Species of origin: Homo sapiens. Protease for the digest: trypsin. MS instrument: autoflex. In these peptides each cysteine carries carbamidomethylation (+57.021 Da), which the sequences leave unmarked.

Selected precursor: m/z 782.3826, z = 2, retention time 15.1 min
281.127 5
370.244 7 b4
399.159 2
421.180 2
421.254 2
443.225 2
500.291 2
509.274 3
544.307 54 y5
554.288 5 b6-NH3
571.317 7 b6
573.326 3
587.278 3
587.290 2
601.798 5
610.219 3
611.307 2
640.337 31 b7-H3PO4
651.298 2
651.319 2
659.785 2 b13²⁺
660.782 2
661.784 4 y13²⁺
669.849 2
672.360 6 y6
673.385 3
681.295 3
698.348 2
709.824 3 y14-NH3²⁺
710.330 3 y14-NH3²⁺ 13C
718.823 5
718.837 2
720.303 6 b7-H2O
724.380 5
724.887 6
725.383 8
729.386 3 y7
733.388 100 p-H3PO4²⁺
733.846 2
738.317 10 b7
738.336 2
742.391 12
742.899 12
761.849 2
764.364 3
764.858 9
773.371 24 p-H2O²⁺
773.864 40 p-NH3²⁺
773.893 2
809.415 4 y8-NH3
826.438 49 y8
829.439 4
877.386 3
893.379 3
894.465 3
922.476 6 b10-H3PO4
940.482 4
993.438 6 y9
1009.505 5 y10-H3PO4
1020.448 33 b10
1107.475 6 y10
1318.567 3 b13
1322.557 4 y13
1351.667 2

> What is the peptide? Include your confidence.
#1 KLGASNS(+79.97)PGQPNSVK 99%

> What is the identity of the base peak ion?
mz=733.388; ion=p-H3PO4²⁺; description=the whole peptide after loss of phosphoric acid

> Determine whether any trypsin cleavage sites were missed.
1 left uncut: after K1.